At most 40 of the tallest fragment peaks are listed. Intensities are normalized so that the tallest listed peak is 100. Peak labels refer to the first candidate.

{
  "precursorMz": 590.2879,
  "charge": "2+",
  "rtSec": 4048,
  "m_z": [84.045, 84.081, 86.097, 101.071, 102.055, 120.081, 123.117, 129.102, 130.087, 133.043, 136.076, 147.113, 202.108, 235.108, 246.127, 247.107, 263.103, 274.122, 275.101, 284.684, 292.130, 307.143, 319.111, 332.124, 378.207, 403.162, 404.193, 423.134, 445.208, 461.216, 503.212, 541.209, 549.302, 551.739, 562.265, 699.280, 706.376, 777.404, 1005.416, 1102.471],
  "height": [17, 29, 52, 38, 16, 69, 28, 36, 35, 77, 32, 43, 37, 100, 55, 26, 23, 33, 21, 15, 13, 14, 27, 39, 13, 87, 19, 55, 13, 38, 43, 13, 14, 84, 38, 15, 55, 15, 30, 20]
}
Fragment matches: 147.11 y1 | 706.38 y6 | 777.40 y7 | 275.10 b2 | 403.16 b3 | 129.10 y1-H2O | 130.09 y1-NH3 | 84.05 a1 | 247.11 a2 | 84.08 K-NH3 immonium | 101.07 Q immonium | 120.08 F immonium | 136.08 Y immonium
Sequence: (pyro)-QYQAPFDTVK
Confidence: highly likely
Runners-up: n/a
Calculated mass: 1178.5608 Da
Explained intensity: 35%
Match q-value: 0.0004
From protein: NADH:ubiquinone oxidoreductase complex I (Esi_0013_0187, D8LEE1)
Protein's organism: Ectocarpus siliculosus
Order taken from the database: Q1-Y2, P5-V9

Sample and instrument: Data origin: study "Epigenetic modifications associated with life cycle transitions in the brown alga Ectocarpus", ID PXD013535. Species of origin: Ectocarpus siliculosus. Sample details: strain: Ec32; material: histones from isolated nuclei; extract: acid-extracted histones, SDS-PAGE gel band, protease digest. Proteins were digested with trypsin. Acquisition: HCD on Q Exactive HF-X.